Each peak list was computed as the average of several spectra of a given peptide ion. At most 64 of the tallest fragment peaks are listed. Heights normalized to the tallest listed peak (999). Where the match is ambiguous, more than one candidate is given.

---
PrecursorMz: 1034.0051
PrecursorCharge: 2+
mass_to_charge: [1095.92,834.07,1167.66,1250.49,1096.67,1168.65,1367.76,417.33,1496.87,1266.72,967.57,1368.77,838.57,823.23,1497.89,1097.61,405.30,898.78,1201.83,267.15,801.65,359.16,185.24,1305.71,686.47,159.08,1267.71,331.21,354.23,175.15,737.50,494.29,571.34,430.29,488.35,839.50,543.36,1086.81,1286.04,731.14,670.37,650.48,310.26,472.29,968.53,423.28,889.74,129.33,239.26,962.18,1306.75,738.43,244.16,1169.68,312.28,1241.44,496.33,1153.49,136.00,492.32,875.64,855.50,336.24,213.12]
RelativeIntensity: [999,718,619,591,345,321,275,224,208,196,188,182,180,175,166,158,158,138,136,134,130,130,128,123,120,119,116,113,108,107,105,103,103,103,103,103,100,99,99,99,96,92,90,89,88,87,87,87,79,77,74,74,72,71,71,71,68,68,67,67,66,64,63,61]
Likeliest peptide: IVDGWETVAEETSGYVGVR (0.99)
Modifications: none; Calculated monoisotopic mass: 2065.9956 Da; Bond coverage: 13 of 18; Residues the ladder does not order: I1-V2, D3-W5, G14-Y15, G17-V18
Interpreted peaks: y1 (175.15) | y3 (331.21) | y4 (430.29) | y6 (650.48) | y7 (737.50) | y8 (838.57) | y9 (967.57) | y10 (1096.67) | y11 (1167.66) | y12 (1266.72) | y13 (1367.76) | y14 (1496.87) | b2 (213.12) | b5 (571.34) | b3-H2O (310.26) | a2 (185.24) | a5 (543.36) | immonium W (159.08) | y8 13C (839.50) | y9 13C (968.53) | y10 13C (1097.61) | y11 13C (1168.65) | y12 13C (1267.71) | y13 13C (1368.77) | y14 13C (1497.89)

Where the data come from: The sample material stems from Zea mays. Dissociation method: HCD. Fragment m/z values are accurate only to about 0.5.